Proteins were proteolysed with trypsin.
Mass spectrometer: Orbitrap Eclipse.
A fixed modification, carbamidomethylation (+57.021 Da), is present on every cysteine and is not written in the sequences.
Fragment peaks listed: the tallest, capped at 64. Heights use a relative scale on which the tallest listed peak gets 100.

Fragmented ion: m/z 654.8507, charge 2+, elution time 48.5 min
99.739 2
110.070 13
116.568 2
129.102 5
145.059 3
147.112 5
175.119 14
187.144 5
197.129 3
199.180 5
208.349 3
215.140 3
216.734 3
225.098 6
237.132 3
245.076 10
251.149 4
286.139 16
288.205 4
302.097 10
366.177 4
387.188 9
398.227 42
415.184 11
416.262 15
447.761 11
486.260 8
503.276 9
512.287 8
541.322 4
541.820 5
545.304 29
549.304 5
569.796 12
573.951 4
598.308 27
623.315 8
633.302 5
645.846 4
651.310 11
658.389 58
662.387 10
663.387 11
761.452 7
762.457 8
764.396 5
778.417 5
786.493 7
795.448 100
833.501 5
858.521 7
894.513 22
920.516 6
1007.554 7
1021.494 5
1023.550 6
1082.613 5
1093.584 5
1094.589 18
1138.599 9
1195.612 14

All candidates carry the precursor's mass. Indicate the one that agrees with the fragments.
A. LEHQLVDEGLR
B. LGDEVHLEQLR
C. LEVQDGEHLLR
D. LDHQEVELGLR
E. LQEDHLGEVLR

Option B, LGDEVHLEQLR.

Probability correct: 99%
Interpreted peaks: 110.070 -> imm H, 175.119 -> y1+, 245.076 -> internal DE, 251.149 -> internal HL, 286.139 -> b3+, 288.205 -> y2+, 302.097 -> internal GDE, 366.177 -> internal EVH, 387.188 -> a4+, 398.227 -> y6++, 415.184 -> b4+, 416.262 -> y3+, 447.761 -> y7++, 503.276 -> y8-H2O++, 512.287 -> y8++, 545.304 -> y4+, 569.796 -> y9++, 598.308 -> y10++, 623.315 -> a6+, 633.302 -> b6-H2O+, 645.846 -> precursor-H2O++, 651.310 -> b6+, 658.389 -> y5+, 764.396 -> b7+, 778.417 -> y6-NH3+, 795.448 -> y6+, 894.513 -> y7+, 1021.494 -> b9+, 1023.550 -> y8+, 1138.599 -> y9+, 1195.612 -> y10+